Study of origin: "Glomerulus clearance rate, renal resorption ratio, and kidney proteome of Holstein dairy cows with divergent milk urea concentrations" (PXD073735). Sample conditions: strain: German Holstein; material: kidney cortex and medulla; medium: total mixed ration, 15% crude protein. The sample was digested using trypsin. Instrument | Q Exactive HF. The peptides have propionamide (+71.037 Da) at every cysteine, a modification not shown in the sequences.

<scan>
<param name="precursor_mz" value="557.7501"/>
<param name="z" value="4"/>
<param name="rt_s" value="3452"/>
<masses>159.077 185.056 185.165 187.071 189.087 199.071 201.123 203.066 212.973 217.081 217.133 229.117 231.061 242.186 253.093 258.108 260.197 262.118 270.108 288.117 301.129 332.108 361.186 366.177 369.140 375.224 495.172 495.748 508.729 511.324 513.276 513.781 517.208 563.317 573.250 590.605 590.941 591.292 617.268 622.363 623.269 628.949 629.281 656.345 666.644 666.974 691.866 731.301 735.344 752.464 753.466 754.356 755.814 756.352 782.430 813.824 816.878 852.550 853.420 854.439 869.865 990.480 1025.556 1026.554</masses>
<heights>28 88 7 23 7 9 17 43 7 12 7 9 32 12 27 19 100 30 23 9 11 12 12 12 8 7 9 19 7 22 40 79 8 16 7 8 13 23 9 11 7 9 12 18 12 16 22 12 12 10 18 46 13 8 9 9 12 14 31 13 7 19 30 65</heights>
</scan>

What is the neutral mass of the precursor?
Take the m/z, subtract 1.00728, multiply what remains by 4, and you get 2226.971 Da.

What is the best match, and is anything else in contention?
DDLDHYTNTYHVYSEDLK
Probability: 99%

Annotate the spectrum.
ion	m/z
y2	260.197
y3	375.224
y5	591.292
y6	754.356
y7	853.420
y8	990.480
y8++	495.748
y12++	735.344
y13++	816.878
y14+++	590.605
y15+++	628.949
y16+++	666.644
b2	231.061
y2-H2O	242.186
a2	203.066
internal SED	332.108
internal LDH	366.177
internal YSED	495.172
y14+++ iso1	590.941
y15+++ iso1	629.281
y16+++ iso1	666.974

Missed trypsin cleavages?
None.

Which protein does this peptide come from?
Glycine N-acyltransferase (GLYAT, Q2KIR7), residues 66 to 83 (shared; other genes: 2).

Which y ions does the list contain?
y2, y3, y5, y6, y7, y8, y12, y13, y14, y15 and y16.